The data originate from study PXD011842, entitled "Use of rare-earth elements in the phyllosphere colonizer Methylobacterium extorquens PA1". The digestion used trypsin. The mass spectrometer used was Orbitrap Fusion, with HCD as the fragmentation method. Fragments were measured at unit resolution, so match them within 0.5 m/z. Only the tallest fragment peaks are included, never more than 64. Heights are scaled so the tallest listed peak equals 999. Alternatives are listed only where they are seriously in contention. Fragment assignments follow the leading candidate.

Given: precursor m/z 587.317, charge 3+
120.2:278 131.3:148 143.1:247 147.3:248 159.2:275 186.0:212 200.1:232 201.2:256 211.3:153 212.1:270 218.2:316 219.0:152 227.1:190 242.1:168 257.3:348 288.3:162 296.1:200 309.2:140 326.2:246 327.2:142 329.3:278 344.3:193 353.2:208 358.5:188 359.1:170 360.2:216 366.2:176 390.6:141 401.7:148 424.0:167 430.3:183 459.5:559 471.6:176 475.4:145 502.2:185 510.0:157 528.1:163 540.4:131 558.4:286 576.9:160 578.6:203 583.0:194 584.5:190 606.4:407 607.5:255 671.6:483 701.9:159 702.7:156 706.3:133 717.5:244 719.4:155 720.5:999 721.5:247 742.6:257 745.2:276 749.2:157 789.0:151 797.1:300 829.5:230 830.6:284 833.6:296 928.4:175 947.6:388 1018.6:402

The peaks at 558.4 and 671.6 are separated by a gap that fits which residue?
Subtraction gives 113.2, which matches the residue mass of leucine or isoleucine (L/I) (113.1).

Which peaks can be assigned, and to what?
m/z 147.3: y(1)
m/z 218.2: y(2)
m/z 459.5: y(5)
m/z 606.4: y(6)
m/z 720.5: y(7)
m/z 833.6: y(8)
m/z 947.6: y(9)
m/z 1018.6: y(10)
m/z 510.0: y(10)++
m/z 159.2: b(2)
m/z 430.3: b(5)
m/z 558.4: b(6)
m/z 671.6: b(7)
m/z 742.6: b(8)
m/z 201.2: y(2)-NH3
m/z 212.1: b(3)-H2O
m/z 540.4: b(6)-H2O
m/z 120.2: imm. F
m/z 721.5: y(7) iso1

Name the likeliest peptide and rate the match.
ASAAEQLAANLNFGAIAK (confidence 99%)

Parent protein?
Protein translocase subunit SecY (secY, A0A1S1P9L0), residues 2 to 19.

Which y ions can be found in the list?
y1, y2, y5, y6, y7, y8, y9 and y10.

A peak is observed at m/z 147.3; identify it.
The ion y(1) gives the peak at m/z 147.3; it corresponds to the last residue (K), charge 1+.